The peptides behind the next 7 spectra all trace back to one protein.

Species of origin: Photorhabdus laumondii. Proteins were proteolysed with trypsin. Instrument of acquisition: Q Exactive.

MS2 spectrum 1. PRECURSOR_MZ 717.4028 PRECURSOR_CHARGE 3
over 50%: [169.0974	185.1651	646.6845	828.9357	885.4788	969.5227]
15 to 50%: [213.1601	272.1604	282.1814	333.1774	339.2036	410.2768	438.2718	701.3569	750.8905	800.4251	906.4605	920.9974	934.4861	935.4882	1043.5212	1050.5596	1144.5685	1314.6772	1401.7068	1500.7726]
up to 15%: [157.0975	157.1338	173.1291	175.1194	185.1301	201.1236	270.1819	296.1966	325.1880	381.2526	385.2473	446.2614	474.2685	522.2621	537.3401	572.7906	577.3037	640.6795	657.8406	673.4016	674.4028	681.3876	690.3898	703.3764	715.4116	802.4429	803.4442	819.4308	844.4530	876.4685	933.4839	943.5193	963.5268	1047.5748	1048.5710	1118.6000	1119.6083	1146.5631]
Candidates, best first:
1. VLPALGVVSGITHSEIMLGEK (0.99)
Peak labels: 157.10 int GV | 157.13 int AL-CO | 169.10 int PA | 185.13 int AL | 185.17 a(2) | 213.16 b(2) | 270.18 int LGV | 272.16 int GIT | 282.18 int LPA | 333.18 y(3) | 339.20 int PALG | 381.25 b(4) | 438.27 int PALGV | 446.26 y(4) | 522.26 y(9)^2+ | 537.34 int PALGVV | 572.79 y(10)^2+ | 577.30 y(5) | 646.68 y(19)^3+ | 657.84 y(12)^2+ | 690.39 y(6) | 701.36 y(13)^2+ | 750.89 y(14)^2+ | 800.43 y(15)^2+ | 819.43 y(7) | 828.94 y(16)^2+ | 876.47 y(17)-H2O^2+ | 885.48 y(17)^2+ | 906.46 y(8) | 921.00 y(18)^2+ | 969.52 y(19)^2+ | 1043.52 y(9) | 1144.57 y(10) | 1314.68 y(12) | 1401.71 y(13) | 1500.77 y(14)
Apparently also in the isolation window: LSIAIMESVLQAR [z=2] - 175.12 y(1) | 201.12 b(2) | 385.25 b(4) | 673.40 y(6) | 802.44 y(7) | 933.48 y(8)

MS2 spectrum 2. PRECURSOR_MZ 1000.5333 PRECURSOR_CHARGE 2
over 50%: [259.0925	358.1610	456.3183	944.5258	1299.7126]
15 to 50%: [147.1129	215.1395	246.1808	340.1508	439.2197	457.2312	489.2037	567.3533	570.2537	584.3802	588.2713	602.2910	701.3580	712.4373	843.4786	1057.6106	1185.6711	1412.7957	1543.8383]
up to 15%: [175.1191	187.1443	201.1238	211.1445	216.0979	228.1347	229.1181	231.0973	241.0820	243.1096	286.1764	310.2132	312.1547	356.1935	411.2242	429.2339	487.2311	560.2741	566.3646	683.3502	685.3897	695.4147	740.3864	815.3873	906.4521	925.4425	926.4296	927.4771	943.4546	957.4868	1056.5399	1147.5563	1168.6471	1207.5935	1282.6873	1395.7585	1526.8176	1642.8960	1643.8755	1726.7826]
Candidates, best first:
1. EEVVMLNQLTMQQPLVK (0.99)
Peak labels: 147.11 y(1) | 187.14 int LT-CO | 201.12 int EV-CO | 211.14 int PL | 215.14 int LT | 228.13 int LN | 229.12 int EV | 231.10 a(2) | 241.08 b(2)-H2O | 243.11 int NQ | 246.18 y(2) | 259.09 b(2) | 310.21 int PLV | 340.15 b(3)-H2O | 356.19 int LNQ | 358.16 b(3) | 429.23 a(4) | 439.22 b(4)-H2O | 456.32 y(4) | 457.23 b(4) | 487.23 int MLNQ | 560.27 a(5) | 567.35 y(5)-NH3 | 570.25 b(5)-H2O | 584.38 y(5) | 588.27 b(5) | 683.35 b(6)-H2O | 695.41 y(6)-NH3 | 701.36 b(6) | 712.44 y(6) | 843.48 y(7) | 925.44 b(8)-H2O | 926.43 b(8)-NH3 | 943.45 b(8) | 944.53 y(8) | 1056.54 b(9) | 1057.61 y(9) | 1168.65 y(10)-NH3 | 1185.67 y(10) | 1282.69 y(11)-NH3 | 1299.71 y(11) | 1395.76 y(12)-NH3 | 1412.80 y(12) | 1526.82 y(13)-NH3 | 1543.84 y(13) | 1642.90 y(14) | 1643.88 y(14) 13C

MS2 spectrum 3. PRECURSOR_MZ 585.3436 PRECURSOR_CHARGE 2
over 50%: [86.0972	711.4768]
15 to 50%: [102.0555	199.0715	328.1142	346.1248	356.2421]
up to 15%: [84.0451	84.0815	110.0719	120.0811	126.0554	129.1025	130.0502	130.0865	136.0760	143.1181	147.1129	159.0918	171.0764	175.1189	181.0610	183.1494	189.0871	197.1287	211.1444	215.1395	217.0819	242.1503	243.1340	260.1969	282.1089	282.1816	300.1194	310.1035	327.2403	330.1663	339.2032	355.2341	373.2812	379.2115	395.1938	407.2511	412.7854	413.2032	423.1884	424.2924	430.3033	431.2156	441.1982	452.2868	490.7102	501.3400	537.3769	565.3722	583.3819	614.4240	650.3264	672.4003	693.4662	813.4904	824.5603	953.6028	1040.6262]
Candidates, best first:
1. ESEIPLAGLLK (0.99)
Peak labels: 84.05 immonium E-H2O | 84.08 immonium K-NH3 | 86.10 immonium L/I | 102.06 a(1) | 129.10 y(1)-H2O | 130.09 y(1)-NH3 | 147.11 y(1) | 183.15 int IP-CO | 189.09 a(2) | 199.07 b(2)-H2O | 211.14 int IP | 215.14 int EI-CO | 217.08 b(2) | 242.15 int LAG | 243.13 int EI | 260.20 y(2) | 282.18 int PLA | 328.11 b(3)-H2O | 330.17 int SEI | 339.20 int PLAG | 346.12 b(3) | 355.23 int LAGL | 356.24 y(7)^2+ | 373.28 y(3) | 412.79 y(8)^2+ | 430.30 y(4) | 441.20 b(4)-H2O | 452.29 int PLAGL | 501.34 y(5) | 565.37 int PLAGLL | 614.42 y(6) | 711.48 y(7) | 824.56 y(8) | 953.60 y(9) | 1040.63 y(10)

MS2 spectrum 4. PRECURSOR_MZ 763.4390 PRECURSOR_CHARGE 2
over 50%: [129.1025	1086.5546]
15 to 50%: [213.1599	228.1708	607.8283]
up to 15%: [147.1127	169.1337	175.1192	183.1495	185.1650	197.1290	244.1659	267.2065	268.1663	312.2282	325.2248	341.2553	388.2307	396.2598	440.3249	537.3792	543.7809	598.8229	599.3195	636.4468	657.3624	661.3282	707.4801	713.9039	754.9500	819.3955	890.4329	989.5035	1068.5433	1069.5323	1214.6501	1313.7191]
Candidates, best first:
1. VIVKPVAGTGSENVR (0.99)
Peak labels: 169.13 int PV-CO | 175.12 y(1) | 185.17 a(2) | 197.13 int PV | 213.16 b(2) | 228.17 int VK | 268.17 int PVA | 312.23 b(3) | 325.22 int VKP | 341.26 int IVK | 388.23 y(3) | 396.26 int KPVA | 440.32 b(4) | 537.38 b(5) | 543.78 y(11)^2+ | 598.82 y(12)-H2O^2+ | 599.32 y(12)-NH3^2+ | 607.83 y(12)^2+ | 636.45 b(6) | 657.36 y(13)^2+ | 661.33 y(6) | 707.48 b(7) | 713.90 y(14)^2+ | 819.40 y(8) | 890.43 y(9) | 989.50 y(10) | 1068.54 y(11)-H2O | 1069.53 y(11)-NH3 | 1086.55 y(11) | 1214.65 y(12) | 1313.72 y(13)

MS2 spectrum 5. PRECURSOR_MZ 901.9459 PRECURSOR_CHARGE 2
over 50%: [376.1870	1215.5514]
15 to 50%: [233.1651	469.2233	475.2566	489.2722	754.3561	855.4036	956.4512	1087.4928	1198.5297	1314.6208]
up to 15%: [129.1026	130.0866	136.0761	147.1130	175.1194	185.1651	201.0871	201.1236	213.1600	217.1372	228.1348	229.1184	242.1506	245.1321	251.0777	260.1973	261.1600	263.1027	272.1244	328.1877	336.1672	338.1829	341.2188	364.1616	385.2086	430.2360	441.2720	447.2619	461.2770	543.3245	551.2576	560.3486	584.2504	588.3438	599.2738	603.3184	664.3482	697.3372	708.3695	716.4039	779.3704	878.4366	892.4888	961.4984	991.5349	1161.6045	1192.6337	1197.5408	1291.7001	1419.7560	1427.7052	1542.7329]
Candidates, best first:
1. IFDLVQMTTGIDMYR (0.99)
Peak labels: 136.08 immonium Y | 175.12 y(1) | 185.17 int LV-CO | 201.12 int DL-CO | 213.16 int LV | 228.13 int VQ | 229.12 int DL | 233.17 a(2) | 261.16 b(2) | 263.10 int FD | 328.19 int DLV | 338.18 y(2) | 341.22 int LVQ | 376.19 b(3) | 461.28 a(4) | 469.22 y(3) | 475.26 int FDLV | 489.27 b(4) | 560.35 a(5) | 584.25 y(4) | 588.34 b(5) | 599.27 y(10)-H2O^2+ | 697.34 y(5) | 716.40 b(6) | 754.36 y(6) | 855.40 y(7) | 956.45 y(8) | 1087.49 y(9) | 1197.54 y(10)-H2O | 1198.53 y(10)-NH3 | 1215.55 y(10) | 1314.62 y(11) | 1427.71 y(12) | 1542.73 y(13)

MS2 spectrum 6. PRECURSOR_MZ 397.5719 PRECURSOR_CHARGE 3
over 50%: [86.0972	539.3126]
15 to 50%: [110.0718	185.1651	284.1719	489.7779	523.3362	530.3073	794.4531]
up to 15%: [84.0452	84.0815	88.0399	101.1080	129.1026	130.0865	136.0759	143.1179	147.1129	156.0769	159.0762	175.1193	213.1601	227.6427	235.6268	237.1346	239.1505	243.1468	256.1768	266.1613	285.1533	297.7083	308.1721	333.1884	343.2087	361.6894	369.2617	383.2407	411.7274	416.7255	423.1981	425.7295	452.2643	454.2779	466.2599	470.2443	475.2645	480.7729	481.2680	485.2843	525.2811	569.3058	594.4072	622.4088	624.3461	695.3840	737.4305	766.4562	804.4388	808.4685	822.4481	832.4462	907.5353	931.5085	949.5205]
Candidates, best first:
1. IVRPGVDAVHK (0.99)
Peak labels: 84.08 immonium K-NH3 | 86.10 immonium L/I | 88.04 immonium D | 101.11 immonium K | 110.07 immonium H | 129.10 y(1)-H2O | 130.09 y(1)-NH3 | 147.11 y(1) | 185.17 a(2) | 213.16 b(2) | 227.64 y(4)^2+ | 237.13 int VH | 256.18 int VR | 266.16 y(2)-H2O | 284.17 y(2) | 285.15 y(5)^2+ | 308.17 int AVH | 369.26 b(3) | 383.24 y(3) | 411.73 y(8)^2+ | 423.20 int DAVH | 454.28 y(4) | 480.77 y(9)-H2O^2+ | 481.27 y(9)-NH3^2+ | 489.78 y(9)^2+ | 523.34 b(5) | 530.31 y(10)-H2O^2+ | 539.31 y(10)^2+ | 569.31 y(5) | 594.41 a(6) | 622.41 b(6) | 737.43 b(7) | 804.44 y(8)-H2O | 808.47 b(8) | 822.45 y(8) | 907.54 b(9)

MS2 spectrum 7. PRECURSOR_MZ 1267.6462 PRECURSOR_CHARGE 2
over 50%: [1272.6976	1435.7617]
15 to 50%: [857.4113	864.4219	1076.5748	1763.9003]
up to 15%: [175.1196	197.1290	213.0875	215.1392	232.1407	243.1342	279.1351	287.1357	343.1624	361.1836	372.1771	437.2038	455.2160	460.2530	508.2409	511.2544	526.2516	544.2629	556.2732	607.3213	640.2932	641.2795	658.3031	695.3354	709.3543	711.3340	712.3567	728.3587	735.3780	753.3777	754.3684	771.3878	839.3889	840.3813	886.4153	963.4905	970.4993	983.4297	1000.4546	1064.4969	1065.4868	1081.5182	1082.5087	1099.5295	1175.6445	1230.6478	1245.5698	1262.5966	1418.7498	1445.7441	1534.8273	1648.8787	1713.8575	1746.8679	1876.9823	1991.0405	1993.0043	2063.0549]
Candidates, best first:
1. ELETANLDNVYPVLVEQFVEGR (0.99)
Peak labels: 175.12 y(1) | 197.13 int PV | 215.14 a(2) | 232.14 y(2) | 243.13 b(2) | 287.14 int TAN | 343.16 int NLD | 361.18 y(3) | 372.18 b(3) | 455.22 b(4)-H2O | 460.25 y(4) | 526.25 b(5)-H2O | 544.26 b(5) | 607.32 y(5) | 640.29 b(6)-H2O | 641.28 b(6)-NH3 | 658.30 b(6) | 735.38 y(6) | 753.38 b(7)-H2O | 754.37 b(7)-NH3 | 771.39 b(7) | 864.42 y(7) | 886.42 b(8) | 963.49 y(8) | 983.43 b(9)-NH3 | 1000.45 b(9) | 1076.57 y(9) | 1081.52 b(10)-H2O | 1082.51 b(10)-NH3 | 1099.53 b(10) | 1175.64 y(10) | 1245.57 b(11)-NH3 | 1262.60 b(11) | 1272.70 y(11) | 1435.76 y(12) | 1534.83 y(13) | 1648.88 y(14) | 1746.87 y(15)-NH3 | 1763.90 y(15) | 1876.98 y(16) | 1991.04 y(17)

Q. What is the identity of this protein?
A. ATP-grasp domain-containing protein (GPY51_02715, A0A6L9JJH0).

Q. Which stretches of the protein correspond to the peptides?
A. IVRPGVDAVHK (48-58), EEVVMLNQLTMQQPLVK (353-369), ESEIPLAGLLK (375-385), VIVKPVAGTGSENVR (569-583), ELETANLDNVYPVLVEQFVEGR (589-610), VLPALGVVSGITHSEIMLGEK (664-684), IFDLVQMTTGIDMYR (699-713).

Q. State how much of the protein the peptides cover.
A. Together they cover 112 out of 820 residues (14%).